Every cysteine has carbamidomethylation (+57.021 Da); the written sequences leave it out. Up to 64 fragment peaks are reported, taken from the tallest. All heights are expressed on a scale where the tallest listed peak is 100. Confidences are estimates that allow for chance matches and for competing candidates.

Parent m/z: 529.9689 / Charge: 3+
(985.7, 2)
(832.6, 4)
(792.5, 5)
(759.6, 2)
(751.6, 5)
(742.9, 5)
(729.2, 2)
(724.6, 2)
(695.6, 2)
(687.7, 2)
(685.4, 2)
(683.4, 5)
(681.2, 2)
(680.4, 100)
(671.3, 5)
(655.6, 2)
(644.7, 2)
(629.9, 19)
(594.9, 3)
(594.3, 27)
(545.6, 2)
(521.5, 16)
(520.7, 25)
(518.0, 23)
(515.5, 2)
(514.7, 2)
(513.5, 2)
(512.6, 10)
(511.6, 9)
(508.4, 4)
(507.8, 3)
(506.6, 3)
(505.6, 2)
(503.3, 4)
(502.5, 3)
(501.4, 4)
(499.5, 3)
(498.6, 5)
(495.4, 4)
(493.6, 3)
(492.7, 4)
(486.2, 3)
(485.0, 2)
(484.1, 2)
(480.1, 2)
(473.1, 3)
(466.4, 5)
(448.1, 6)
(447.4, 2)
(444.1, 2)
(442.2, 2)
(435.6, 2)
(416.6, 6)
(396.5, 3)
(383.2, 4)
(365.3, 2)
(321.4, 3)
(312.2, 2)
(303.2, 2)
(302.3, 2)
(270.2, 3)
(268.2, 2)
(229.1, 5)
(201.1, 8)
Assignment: DLTAPTAVK(+8)PTTSAAK(+8), probability 99%
Chemical formula: C56[13C]12H118N14[15N]4O24
Calculated mass: 1586.8850 Da
Precursor error: -0.1 ppm
Order taken from the database: D1-L2, A4-T6, A7-K9, P10-K16
Explained peaks:
m/z 683.4: y7
m/z 495.4: y10^2 +AVK(+8)
m/z 629.9: y13^2 +APT
m/z 680.4: y14^2 +T
m/z 229.1: b2 +DL
m/z 383.2: b4-18

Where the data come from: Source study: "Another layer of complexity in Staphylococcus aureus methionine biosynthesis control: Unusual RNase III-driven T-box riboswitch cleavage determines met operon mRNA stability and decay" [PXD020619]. Organism(s): Staphylococcus aureus subsp. aureus str. Newman. Digestion protease: trypsin. Fragmentation method: CID. Expect fragment mass errors of up to 0.5 m/z.